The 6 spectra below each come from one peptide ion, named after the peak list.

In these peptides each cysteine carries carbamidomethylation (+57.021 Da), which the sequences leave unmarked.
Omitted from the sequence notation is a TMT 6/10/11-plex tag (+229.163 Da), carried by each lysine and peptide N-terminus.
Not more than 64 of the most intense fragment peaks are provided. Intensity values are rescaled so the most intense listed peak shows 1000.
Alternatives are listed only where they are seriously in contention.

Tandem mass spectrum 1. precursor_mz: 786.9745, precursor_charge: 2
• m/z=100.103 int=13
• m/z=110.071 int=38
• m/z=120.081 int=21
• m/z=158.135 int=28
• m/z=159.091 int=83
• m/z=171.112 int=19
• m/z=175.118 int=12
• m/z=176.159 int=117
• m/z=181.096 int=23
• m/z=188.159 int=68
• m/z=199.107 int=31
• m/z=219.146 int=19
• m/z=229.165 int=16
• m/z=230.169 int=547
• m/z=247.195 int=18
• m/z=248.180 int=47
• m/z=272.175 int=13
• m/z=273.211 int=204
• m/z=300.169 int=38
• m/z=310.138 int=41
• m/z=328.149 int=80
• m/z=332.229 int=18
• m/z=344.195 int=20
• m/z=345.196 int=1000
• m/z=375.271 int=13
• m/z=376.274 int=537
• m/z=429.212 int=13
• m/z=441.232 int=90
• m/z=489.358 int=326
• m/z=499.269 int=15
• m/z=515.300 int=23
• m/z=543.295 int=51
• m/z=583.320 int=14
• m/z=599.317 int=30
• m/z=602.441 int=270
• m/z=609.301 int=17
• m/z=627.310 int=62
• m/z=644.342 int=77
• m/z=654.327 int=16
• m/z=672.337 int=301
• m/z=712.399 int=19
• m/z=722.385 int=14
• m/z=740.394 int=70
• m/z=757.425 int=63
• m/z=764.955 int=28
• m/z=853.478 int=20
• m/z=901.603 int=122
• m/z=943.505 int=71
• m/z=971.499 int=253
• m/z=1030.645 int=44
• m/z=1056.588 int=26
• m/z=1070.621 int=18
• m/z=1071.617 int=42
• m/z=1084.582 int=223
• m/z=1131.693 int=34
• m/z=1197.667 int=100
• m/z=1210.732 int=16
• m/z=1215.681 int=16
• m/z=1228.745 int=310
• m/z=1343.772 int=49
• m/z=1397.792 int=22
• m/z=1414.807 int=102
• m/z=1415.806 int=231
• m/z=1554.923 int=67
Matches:
1. DPTELWLIK	99%
Modifications: only the fixed ones
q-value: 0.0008
Taxon: Nematostella vectensis
Fragment matches:
ion	m/z
immonium W	159.091
internal-PT-28	171.112
internal-PT-18	181.096
internal-PT	199.107
intact tag	230.169
internal-LW-28	272.175
internal-LW	300.169
internal-PTE-18	310.138
internal-PTE	328.149
b1	345.196
y1	376.274
internal-ELW	429.212
internal-PTEL	441.232
y2	489.358
a3	515.300
b3	543.295
y3	602.441
internal-PTELW	627.310
a4	644.342
b4-18	654.327
b4	672.337
internal-PTELWL	740.394
y5	901.603
a6	943.505
b6	971.499
y6	1030.645
a7	1056.588
b7	1084.582
y7	1131.693
b8	1197.667
y8-18	1210.732
y8	1228.745

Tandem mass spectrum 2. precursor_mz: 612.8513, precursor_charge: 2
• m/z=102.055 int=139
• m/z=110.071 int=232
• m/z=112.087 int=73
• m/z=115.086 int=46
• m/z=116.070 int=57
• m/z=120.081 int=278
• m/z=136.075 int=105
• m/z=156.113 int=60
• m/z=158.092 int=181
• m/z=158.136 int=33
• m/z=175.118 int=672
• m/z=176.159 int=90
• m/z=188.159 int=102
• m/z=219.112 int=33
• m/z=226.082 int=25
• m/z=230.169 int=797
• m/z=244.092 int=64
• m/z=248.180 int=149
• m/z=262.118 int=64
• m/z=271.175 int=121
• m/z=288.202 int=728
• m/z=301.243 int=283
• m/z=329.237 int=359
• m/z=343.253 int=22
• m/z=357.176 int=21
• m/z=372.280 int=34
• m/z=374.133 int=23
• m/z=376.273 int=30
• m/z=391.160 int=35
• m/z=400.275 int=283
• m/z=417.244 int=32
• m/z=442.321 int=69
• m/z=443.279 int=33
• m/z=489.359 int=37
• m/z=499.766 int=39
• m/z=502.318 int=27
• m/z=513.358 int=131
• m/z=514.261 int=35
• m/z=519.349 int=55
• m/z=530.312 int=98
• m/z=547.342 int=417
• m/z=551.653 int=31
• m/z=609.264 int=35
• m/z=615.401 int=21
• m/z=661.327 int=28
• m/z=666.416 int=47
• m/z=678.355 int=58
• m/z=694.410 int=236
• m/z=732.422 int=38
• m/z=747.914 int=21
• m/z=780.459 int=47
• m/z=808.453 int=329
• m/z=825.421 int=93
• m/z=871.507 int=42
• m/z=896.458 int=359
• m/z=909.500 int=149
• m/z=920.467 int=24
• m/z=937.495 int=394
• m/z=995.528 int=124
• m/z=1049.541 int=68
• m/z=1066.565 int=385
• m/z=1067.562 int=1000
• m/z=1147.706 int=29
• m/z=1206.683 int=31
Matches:
1. VAFFNELR	99%
Modifications: only the fixed ones
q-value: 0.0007
Taxon: Nematostella vectensis
Fragment matches:
ion	m/z
immonium E	102.055
immonium R-17	112.087
immonium F	120.081
y1-17	158.092
y1	175.118
internal-AF	219.112
internal-NE-18	226.082
intact tag	230.169
internal-NE	244.092
internal-FN	262.118
y2-17	271.175
y2	288.202
a1	301.243
b1	329.237
internal-NEL	357.176
a2	372.280
internal-FNE	391.160
b2	400.275
y3	417.244
y4-17	514.261
a3	519.349
b3	547.342
y5-17	661.327
a4	666.416
y5	678.355
b4	694.410
a5	780.459
b5	808.453
y6	825.421
y7	896.458
a6	909.500
b6-17	920.467
b6	937.495

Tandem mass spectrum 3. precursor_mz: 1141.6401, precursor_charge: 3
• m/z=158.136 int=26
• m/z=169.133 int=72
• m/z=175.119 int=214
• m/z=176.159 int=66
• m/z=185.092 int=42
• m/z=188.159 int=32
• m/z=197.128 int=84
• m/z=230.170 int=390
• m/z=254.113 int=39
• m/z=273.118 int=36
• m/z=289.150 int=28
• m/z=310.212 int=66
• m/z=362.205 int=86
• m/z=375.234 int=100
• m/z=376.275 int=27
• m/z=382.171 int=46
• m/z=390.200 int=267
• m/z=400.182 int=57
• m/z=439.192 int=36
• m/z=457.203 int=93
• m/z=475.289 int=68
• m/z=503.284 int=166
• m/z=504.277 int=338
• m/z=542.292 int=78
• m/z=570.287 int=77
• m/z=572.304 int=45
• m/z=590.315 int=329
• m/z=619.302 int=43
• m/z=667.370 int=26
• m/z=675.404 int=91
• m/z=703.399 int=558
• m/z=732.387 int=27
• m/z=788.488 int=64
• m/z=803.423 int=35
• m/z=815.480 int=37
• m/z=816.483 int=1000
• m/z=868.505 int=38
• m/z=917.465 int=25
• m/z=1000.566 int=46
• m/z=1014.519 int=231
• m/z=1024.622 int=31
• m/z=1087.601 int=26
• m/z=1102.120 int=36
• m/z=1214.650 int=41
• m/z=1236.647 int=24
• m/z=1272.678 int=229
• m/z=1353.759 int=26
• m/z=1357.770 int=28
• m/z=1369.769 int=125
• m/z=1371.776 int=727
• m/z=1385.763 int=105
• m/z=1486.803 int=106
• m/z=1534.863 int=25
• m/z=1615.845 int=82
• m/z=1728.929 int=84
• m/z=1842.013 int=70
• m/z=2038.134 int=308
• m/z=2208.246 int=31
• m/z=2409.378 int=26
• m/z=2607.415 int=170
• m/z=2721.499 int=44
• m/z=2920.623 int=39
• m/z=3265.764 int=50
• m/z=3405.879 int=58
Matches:
1. CISLLPSSQGLPVLLEDKPNALDESIR	99%
Modifications: only the fixed ones
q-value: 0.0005
Taxon: Nematostella vectensis
Fragment matches:
ion	m/z
internal-PV-28	169.133
y1	175.119
internal-PS	185.092
internal-PV	197.128
intact tag	230.170
internal-SQG	273.118
internal-LPV	310.212
a1	362.205
y3	375.234
b1	390.200
internal-PSSQ	400.182
internal-PSSQG	457.203
a2	475.289
b2	503.284
y4	504.277
internal-PSSQGL	570.287
b3-18	572.304
b3	590.315
y5	619.302
a4	675.404
b4	703.399
y6	732.387
a5	788.488
y7	803.423
b5	816.483
y8	917.465
b7	1000.566
y9	1014.519
b8	1087.601
b10	1272.678
y10-18	1353.759
a11	1357.770
y10	1371.776
b11	1385.763
y11	1486.803
y12	1615.845
y13	1728.929
y14	1842.013
y16	2038.134
y18	2208.246
b18	2409.378
y22	2607.415
y25	2920.623

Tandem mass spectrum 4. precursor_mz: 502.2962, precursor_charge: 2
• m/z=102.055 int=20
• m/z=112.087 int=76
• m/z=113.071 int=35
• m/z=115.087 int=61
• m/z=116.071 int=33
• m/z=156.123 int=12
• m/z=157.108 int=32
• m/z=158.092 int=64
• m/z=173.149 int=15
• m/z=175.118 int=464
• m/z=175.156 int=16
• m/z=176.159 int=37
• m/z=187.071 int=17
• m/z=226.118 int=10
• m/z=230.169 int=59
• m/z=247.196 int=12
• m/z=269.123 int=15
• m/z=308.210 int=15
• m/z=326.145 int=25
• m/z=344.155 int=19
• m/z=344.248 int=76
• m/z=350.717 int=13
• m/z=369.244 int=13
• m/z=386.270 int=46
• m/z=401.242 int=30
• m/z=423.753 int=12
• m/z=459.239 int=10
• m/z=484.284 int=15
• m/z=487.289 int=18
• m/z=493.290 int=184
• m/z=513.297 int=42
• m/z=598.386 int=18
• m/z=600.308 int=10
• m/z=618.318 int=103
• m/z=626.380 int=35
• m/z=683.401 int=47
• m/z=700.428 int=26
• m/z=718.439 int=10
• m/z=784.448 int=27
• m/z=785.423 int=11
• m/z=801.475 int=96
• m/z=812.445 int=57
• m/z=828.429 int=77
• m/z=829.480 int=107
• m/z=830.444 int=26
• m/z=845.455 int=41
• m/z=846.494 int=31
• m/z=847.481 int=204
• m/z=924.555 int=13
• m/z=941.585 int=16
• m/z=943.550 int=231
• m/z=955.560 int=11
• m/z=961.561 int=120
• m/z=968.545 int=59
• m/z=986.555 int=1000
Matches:
1. RGSLGER	85%
2. anything else	15%
Modifications: only the fixed ones
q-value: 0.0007
Fragment matches:
ion	m/z
immonium E	102.055
immonium R-17	112.087
y1-18	157.108
y1-17	158.092
y1	175.118
intact tag	230.169
y3-17	344.155
b5^2	350.717
b1	386.270
prec-18^2	493.290
b3-17	513.297
y6-18	600.308
y6	618.318
b4-17	626.380
b5-17	683.401
b5	700.428
b6-17	812.445

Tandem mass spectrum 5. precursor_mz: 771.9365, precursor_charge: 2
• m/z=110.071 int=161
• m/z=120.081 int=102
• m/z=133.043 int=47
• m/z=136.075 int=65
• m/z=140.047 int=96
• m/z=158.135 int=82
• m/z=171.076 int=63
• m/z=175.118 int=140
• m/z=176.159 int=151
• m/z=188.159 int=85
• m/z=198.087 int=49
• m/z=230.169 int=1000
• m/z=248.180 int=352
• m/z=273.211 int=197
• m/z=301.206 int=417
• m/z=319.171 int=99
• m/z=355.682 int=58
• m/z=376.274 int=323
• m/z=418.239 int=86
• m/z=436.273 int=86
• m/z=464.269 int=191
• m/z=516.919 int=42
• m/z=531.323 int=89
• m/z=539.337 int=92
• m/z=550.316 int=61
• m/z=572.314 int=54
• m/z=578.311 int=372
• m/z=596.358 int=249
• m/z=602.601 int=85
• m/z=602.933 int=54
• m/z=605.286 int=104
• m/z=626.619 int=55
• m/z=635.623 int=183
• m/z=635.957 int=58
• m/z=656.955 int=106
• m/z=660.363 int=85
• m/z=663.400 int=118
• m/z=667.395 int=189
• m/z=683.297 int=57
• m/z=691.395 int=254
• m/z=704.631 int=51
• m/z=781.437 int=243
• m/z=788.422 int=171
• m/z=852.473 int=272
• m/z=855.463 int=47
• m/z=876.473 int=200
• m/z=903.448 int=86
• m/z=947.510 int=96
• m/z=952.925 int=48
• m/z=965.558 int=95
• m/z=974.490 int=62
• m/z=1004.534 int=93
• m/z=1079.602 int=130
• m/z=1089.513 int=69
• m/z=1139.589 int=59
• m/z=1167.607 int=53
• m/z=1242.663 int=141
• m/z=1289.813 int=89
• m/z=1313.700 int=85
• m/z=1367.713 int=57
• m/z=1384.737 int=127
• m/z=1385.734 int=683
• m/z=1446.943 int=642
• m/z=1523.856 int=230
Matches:
1. AYNLANAGYK	99%
Modifications: only the fixed ones
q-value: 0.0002
Taxon: Nematostella vectensis
Fragment matches:
ion	m/z
immonium Y	136.075
intact tag	230.169
a1	273.211
b1	301.206
y1	376.274
a2	436.273
b2	464.269
y2	539.337
a3	550.316
b3	578.311
y3	596.358
a4	663.400
y4	667.395
b4	691.395
y5	781.437
y6	852.473
b6	876.473
b7	947.510
y7	965.558
b8	1004.534
y8	1079.602
y9	1242.663

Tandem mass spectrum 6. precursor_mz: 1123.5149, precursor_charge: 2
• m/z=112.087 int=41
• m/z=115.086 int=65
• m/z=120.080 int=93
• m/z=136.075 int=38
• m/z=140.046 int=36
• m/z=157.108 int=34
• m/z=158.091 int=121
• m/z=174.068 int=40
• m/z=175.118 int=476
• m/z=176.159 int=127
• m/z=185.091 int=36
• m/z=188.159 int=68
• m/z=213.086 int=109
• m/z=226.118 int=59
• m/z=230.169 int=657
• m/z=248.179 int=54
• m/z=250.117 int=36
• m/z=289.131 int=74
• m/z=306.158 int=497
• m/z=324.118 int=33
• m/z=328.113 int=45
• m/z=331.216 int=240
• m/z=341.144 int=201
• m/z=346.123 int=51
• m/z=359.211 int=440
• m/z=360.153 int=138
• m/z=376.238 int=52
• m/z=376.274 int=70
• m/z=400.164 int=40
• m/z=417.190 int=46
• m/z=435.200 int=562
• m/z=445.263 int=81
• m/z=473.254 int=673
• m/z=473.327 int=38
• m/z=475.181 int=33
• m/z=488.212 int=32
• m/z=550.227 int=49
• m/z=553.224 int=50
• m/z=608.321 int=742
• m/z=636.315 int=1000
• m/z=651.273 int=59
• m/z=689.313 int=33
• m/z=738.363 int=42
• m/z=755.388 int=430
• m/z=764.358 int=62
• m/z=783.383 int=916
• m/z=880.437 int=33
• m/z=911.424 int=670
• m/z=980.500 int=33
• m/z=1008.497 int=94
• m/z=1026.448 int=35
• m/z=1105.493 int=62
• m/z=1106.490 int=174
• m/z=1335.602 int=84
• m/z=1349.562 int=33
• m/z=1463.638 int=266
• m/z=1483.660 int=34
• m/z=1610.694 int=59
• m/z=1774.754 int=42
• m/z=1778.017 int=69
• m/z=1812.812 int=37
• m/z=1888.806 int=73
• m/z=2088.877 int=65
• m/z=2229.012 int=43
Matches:
1. ENYFPQDPDFITDEMR	99%
Modifications: only the fixed ones
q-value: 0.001
Taxon: Nematostella vectensis
Fragment matches:
ion	m/z
immonium R-17	112.087
immonium F	120.080
immonium Y	136.075
y1-18	157.108
y1-17	158.091
y1	175.118
internal-DP-28	185.091
internal-DP	213.086
internal-PQ	226.118
intact tag	230.169
y2-17	289.131
y2	306.158
internal-DPD	328.113
a1	331.216
internal-PQD	341.144
internal-TDE	346.123
b1	359.211
internal-PDF	360.153
y3-18	417.190
y3	435.200
a2	445.263
b2	473.254
internal-DPDF	475.181
internal-FPQD	488.212
y4	550.227
internal-PQDPD	553.224
a3	608.321
b3	636.315
y5	651.273
internal-PDFITD	689.313
a4	755.388
y6	764.358
b4	783.383
b5	880.437
y7	911.424
a6	980.500
b6	1008.497
y8	1026.448
y9-18	1105.493
b7-17	1106.490
b9	1335.602
y11-17	1349.562
y12	1463.638
y13	1610.694

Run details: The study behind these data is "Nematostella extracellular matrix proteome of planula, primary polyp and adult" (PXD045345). Sampled organism(s): Nematostella vectensis. Proteins were cut into peptides with trypsin. The data come from Q Exactive.